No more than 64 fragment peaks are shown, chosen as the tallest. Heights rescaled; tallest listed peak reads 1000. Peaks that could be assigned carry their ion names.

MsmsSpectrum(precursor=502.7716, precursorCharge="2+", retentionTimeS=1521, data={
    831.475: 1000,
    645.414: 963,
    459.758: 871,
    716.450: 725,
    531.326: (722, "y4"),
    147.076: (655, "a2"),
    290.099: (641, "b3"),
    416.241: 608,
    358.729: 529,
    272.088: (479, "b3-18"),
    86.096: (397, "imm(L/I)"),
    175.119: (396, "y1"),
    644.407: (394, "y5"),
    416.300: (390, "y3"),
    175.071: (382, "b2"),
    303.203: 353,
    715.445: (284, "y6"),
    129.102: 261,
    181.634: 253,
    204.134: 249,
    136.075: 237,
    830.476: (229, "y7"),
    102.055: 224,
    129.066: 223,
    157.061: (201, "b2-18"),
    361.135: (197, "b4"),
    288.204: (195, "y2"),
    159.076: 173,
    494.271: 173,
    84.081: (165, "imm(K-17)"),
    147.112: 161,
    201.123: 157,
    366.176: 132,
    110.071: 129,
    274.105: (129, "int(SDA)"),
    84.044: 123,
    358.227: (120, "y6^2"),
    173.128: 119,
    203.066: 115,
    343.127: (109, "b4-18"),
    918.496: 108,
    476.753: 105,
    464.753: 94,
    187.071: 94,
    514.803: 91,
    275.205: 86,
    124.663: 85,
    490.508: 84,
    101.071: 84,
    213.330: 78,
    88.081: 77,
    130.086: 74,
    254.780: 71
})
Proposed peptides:
#1 SSDALDKIR | 99%
Calculated monoisotopic mass: 1003.5298 Da | Precursor mass error: -1.2 ppm | Share of listed intensity explained: 41% | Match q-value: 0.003 | Neutral mass: 1003.529 Da | Cleavage: one end was not made by the enzyme | Residues whose order the peaks leave open: none

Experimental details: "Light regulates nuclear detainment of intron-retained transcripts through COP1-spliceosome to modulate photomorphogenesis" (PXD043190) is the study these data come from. The sample material stems from Arabidopsis thaliana. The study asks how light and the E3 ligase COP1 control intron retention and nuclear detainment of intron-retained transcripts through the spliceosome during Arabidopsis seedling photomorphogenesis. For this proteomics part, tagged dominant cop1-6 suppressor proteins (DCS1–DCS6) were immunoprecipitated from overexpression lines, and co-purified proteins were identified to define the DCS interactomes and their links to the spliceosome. Sample conditions: genotype: DCS1 overexpression (YFP tag); treatment: immunoprecipitation bait DCS1 (YFP tag). Protease for the digest: trypsin. The fragmentation method was HCD, and the measurements were made on Orbitrap Fusion.